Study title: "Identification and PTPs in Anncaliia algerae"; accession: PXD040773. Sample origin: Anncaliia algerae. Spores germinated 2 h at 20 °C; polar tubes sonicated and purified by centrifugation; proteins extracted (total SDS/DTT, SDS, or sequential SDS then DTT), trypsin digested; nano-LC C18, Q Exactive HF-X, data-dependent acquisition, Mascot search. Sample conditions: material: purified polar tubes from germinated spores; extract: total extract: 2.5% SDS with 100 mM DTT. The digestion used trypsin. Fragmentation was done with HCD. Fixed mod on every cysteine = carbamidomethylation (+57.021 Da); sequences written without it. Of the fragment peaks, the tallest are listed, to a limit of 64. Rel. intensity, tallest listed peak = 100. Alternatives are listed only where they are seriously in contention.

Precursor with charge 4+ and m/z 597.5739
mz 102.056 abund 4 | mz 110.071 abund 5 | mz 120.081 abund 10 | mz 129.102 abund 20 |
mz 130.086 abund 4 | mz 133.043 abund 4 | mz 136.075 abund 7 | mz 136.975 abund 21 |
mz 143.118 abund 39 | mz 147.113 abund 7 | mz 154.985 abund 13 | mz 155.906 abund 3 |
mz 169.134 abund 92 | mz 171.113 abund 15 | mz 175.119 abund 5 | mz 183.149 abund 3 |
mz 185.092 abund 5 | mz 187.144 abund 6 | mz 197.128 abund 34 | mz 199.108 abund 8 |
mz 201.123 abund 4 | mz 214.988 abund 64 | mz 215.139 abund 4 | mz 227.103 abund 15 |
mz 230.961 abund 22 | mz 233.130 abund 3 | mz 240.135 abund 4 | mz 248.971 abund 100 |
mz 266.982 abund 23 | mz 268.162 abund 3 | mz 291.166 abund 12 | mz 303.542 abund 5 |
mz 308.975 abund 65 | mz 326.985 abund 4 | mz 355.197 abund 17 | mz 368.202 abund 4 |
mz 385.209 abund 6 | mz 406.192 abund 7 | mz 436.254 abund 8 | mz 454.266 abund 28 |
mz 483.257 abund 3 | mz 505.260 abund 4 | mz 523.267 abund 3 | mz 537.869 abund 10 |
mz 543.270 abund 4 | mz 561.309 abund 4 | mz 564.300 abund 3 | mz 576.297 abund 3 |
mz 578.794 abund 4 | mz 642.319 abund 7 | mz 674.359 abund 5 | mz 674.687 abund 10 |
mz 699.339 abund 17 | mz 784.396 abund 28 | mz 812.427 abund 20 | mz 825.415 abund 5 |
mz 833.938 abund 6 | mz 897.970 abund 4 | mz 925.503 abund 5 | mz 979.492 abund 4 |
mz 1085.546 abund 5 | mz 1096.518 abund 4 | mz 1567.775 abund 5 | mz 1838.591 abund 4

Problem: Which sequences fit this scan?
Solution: AVPVPEKVPSLNACIIGHVDSGK - 0.99

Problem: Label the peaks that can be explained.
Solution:
  147.113 y1
  291.166 y3
  406.192 y4
  505.260 y5
  642.319 y6
  699.339 y7
  812.427 y8
  925.503 y9
  1085.546 y10
  543.270 y10^2+
  578.794 y11^2+
  1567.775 y15
  784.396 y15^2+
  523.267 y15^3+
  833.938 y16^2+
  897.970 y17^2+
  674.359 y19^3+
  171.113 b2
  268.162 b3
  129.102 y1-18
  130.086 y1-17
  825.415 y16-17^2+
  143.118 a2
  355.197 internal PEK
  454.266 internal VPEK
  483.257 internal PSLNA
  102.056 immonium E
  110.071 immonium H
  133.043 immonium C(cam)

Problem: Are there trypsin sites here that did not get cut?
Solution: Number missed: 1, directly after K7.